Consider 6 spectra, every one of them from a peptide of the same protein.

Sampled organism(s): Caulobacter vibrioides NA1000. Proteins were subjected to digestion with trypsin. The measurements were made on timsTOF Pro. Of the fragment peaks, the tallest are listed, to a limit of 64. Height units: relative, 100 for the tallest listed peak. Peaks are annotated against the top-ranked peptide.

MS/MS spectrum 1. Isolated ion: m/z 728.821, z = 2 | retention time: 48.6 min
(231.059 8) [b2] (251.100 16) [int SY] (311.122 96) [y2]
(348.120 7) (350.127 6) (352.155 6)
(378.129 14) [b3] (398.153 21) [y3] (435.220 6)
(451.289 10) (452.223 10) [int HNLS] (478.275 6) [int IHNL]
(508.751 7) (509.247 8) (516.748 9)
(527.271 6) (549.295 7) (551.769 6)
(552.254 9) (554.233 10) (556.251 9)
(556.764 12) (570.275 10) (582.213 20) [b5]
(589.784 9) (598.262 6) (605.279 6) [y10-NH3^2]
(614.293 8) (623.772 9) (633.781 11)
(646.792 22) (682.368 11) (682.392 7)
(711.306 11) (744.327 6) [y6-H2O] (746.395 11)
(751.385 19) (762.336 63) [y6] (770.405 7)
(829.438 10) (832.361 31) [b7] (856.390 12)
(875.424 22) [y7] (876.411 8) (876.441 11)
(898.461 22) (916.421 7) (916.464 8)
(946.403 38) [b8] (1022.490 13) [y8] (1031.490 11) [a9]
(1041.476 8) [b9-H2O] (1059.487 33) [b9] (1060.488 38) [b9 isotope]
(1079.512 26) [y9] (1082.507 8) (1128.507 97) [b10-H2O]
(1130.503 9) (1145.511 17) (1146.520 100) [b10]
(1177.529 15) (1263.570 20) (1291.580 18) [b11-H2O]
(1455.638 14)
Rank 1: DDFGFIHNLSYE
Estimated probability: 99%

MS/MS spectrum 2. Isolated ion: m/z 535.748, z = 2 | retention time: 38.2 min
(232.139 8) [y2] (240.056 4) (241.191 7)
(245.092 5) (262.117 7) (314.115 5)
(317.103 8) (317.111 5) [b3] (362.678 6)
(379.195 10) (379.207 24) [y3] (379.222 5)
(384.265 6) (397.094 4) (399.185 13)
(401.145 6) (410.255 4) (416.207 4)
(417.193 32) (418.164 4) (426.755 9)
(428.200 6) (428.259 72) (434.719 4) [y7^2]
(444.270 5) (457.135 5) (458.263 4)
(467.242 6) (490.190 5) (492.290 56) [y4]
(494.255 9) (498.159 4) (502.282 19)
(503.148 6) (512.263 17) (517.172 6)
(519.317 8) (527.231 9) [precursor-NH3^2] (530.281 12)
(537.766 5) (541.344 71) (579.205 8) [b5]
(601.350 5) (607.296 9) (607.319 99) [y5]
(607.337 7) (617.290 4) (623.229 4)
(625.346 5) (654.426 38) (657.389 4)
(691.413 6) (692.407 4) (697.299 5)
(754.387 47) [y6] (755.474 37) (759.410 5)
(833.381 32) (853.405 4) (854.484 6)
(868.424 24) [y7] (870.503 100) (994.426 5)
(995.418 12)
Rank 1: SDNFDLFGR
Estimated probability: 99%

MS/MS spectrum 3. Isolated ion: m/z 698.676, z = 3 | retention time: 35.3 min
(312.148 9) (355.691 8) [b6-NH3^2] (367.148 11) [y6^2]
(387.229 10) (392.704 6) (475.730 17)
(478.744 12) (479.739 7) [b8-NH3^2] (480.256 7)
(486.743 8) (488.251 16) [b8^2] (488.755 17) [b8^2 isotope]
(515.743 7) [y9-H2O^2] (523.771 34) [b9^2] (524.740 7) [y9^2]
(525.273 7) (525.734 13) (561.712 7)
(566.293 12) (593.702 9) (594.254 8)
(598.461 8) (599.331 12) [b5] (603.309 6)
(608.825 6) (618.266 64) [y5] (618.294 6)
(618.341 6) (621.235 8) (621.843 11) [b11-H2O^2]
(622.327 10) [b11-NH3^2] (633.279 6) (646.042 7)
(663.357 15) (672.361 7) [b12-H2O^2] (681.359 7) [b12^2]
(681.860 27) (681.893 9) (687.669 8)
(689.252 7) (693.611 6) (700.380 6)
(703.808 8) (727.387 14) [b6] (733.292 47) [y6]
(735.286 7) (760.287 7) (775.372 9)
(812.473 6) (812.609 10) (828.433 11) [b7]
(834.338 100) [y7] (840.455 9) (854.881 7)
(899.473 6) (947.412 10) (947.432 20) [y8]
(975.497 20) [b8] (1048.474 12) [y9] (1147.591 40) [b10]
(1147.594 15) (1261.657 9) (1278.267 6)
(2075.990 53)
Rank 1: FRPPTQTFATITDPC(+57.02)DAR
Estimated probability: 99%

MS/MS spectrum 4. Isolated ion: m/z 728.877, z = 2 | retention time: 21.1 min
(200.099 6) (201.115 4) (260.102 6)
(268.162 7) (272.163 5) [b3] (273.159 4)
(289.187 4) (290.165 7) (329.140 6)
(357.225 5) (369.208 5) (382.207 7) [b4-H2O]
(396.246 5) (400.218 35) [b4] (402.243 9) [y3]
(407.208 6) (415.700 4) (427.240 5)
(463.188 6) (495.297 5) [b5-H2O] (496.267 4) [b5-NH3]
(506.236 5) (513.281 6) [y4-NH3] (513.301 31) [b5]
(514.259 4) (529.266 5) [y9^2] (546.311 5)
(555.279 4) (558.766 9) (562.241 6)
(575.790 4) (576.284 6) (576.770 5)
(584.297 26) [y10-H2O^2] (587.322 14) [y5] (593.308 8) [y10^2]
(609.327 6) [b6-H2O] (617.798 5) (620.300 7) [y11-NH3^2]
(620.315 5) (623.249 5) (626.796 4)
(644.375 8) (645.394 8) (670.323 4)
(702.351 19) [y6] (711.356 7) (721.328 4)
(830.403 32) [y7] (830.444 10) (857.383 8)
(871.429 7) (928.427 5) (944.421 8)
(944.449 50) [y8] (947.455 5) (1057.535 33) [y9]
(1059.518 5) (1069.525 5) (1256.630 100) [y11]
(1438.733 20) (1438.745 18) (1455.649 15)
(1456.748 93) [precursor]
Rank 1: TVAQINQDGQLNR
Estimated probability: 99%

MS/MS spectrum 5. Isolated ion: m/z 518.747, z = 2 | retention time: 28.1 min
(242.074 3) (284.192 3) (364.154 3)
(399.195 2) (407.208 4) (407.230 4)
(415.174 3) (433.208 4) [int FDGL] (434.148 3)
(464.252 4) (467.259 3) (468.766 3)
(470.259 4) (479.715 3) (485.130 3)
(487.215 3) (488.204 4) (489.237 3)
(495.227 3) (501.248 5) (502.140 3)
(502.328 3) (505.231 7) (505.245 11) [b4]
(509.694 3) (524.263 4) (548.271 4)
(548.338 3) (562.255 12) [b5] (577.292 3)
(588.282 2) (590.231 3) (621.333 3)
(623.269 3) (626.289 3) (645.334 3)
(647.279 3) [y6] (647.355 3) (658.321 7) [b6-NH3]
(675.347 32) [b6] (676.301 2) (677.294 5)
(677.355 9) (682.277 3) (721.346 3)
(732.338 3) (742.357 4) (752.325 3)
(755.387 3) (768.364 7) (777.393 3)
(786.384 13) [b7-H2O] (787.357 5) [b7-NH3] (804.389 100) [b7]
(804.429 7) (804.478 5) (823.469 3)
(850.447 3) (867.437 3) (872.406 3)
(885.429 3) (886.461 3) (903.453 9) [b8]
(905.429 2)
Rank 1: KNFDGLEVD
Estimated probability: 99%

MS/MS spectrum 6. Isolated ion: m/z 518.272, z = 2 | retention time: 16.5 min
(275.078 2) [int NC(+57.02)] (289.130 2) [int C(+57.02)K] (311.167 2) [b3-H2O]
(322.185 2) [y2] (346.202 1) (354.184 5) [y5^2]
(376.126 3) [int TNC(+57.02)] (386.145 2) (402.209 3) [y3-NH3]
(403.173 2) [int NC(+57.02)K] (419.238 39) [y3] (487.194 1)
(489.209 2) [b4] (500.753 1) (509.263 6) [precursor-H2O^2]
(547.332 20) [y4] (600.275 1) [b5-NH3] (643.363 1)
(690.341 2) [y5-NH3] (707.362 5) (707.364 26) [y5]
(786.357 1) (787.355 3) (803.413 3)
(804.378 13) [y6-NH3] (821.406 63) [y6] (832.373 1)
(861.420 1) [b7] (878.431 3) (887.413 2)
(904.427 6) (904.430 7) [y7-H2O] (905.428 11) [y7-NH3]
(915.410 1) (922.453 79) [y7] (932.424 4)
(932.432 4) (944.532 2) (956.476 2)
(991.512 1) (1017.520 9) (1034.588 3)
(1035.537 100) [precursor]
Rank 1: ITNC(+57.02)KPFR
Estimated probability: 99%

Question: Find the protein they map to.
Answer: TonB-dependent outer membrane receptor ChvT (chvT, A0A0H3CCA6).

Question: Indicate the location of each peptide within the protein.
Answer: KNFDGLEVD (178-186), TVAQINQDGQLNR (188-200), DDFGFIHNLSYE (503-514), ITNCKPFR (596-603), FRPPTQTFATITDPCDAR (764-781), SDNFDLFGR (1075-1083).

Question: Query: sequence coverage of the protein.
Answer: Coverage = 69/1093 residues = 6%.